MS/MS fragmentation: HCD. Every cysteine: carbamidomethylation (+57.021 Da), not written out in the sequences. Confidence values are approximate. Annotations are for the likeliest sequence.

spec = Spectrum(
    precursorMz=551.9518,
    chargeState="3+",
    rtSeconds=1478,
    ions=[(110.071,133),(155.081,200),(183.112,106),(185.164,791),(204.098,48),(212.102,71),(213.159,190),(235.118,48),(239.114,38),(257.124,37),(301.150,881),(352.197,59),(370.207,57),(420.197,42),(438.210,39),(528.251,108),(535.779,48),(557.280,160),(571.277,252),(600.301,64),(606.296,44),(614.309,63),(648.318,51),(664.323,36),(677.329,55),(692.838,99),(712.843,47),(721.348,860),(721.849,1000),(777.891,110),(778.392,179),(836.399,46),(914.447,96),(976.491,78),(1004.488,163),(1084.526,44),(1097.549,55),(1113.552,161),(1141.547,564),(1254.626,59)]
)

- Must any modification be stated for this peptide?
  The answer is no.

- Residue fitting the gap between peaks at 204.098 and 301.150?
  The match is proline (P): gap 97.052, residue mass 97.053.

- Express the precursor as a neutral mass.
  Evaluating 3 × (m/z − 1.00728) gives 1652.834 Da.

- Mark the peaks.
  204.098 is y3, 301.150 is y4, 438.210 is y5, 606.296 is y7, 914.447 is y11, 535.779 is y12^2, 600.301 is y13^2, 664.323 is y14^2, 692.838 is y15^2, 721.348 is y16^2, 777.891 is y17^2, 213.159 is b2, 185.164 is a2, 155.081 is int PG, 212.102 is int GPG, 235.118 is int HP, 557.280 is int PGPAHP, 110.071 is H immonium, 721.849 is y16^2 iso1, 778.392 is y17^2 iso1

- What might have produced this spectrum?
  {"VLGGQERPGPGPAHPGGA": 0.99}

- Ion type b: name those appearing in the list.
  b2.